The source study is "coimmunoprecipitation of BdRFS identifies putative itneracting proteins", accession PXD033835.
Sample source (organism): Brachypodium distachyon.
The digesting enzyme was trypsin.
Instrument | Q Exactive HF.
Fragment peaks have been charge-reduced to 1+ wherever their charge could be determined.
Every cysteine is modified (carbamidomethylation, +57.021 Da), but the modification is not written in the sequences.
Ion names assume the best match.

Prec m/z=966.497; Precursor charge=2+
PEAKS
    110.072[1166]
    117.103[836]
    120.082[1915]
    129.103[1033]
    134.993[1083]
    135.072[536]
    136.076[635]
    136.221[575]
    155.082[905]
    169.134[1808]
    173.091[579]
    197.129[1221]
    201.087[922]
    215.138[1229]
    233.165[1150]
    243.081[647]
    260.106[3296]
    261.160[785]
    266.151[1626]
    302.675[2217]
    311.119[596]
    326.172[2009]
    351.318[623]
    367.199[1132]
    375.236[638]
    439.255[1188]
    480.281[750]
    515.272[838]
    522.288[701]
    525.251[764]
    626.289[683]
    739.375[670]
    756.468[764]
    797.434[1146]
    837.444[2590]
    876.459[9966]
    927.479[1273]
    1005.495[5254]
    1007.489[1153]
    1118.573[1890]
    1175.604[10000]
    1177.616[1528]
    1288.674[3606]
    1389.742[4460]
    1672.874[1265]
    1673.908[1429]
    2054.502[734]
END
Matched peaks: 120.082 Imm-F; 155.082 internal-PG; 173.091 internal-EA-CO; 197.129 internal-TL-H2O; 201.087 internal-EA; 215.138 internal-TL; 260.106 b2; 375.236 y3; 525.251 b5-H2O; 626.289 b6-H2O; 739.375 b7-H2O; 876.459 y8; 927.479 b9; 1005.495 y9; 1118.573 y10; 1175.604 y11; 1288.674 y12; 1389.742 y13; 1672.874 y16
Assignment: VCPSVTLGLEPGEAFTVR, probability 0.90
PTMs: only the fixed ones
Chemical formula: C85H138N22O27S
Calculated mass: 1930.9822 Da
Intensity explained: 62%
Cleavages seen: 8 of 17
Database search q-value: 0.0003
Source protein: Carbonic anhydrase (LOC100834303, A0A0Q3GCH7)
Precursor neutral mass: 1930.979 Da
Stretches of unproven order: V1-C2, P3-V5, P11-F15, T16-R18